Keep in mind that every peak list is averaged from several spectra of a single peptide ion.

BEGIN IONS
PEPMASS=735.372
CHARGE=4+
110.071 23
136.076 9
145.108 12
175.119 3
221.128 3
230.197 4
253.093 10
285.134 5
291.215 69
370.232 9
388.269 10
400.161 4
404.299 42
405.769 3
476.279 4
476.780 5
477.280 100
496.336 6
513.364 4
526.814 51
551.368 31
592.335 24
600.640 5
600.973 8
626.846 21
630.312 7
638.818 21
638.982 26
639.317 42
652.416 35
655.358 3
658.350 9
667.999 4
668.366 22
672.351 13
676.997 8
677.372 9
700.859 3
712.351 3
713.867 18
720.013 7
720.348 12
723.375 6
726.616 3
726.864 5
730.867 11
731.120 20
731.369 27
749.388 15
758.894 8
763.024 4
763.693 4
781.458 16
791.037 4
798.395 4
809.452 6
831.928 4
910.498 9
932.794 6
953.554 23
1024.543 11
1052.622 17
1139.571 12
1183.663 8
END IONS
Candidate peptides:
1) (+144.10)-LVRPEVDVMC(+57.02)TAFHDNEETFLK(+144.10), confident, 99%
Chemical formula: C124[13C]6H204N32[15N]2O39S2
Monoisotopic mass: 2937.4608 Da
Bonds covered: 16 of 21
Order not shown by the fragments: L1-R3, P4-E5, V6-D7, T11-A12
Identified fragments:
m/z 110.071: immonium H
m/z 145.108: cleaved tag
m/z 230.197: a1
m/z 253.093: internal HD
m/z 285.134: internal FH
m/z 291.215: y1
m/z 370.232: b5++
m/z 400.161: internal FHD
m/z 404.299: y2
m/z 477.280: b7++
m/z 496.336: b3-NH3
m/z 513.364: b3
m/z 526.814: b8++
m/z 551.368: y3
m/z 592.335: b9++
m/z 600.640: b14+++
m/z 600.973: b14+++ M+1
m/z 638.818: y9++
m/z 638.982: b15+++
m/z 639.317: b15+++ M+1
m/z 652.416: y4
m/z 672.351: b10++
m/z 676.997: b16+++
m/z 712.351: y10++
m/z 713.867: b11-H2O++
m/z 720.013: b17+++
m/z 720.348: b17+++ M+1
m/z 730.867: precursor-H2O++++
m/z 731.120: precursor-NH3++++
m/z 731.369: precursor-NH3++++ M+1
m/z 749.388: b12-H2O++
m/z 763.024: b18+++
m/z 781.458: y5
m/z 798.395: y12++
m/z 831.928: b13++
m/z 910.498: y6
m/z 953.554: b7
m/z 1024.543: y7
m/z 1052.622: b8
m/z 1139.571: y8
m/z 1183.663: b9

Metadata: The sample was obtained from Plasmodium falciparum. Ion dissociation was performed by HCD.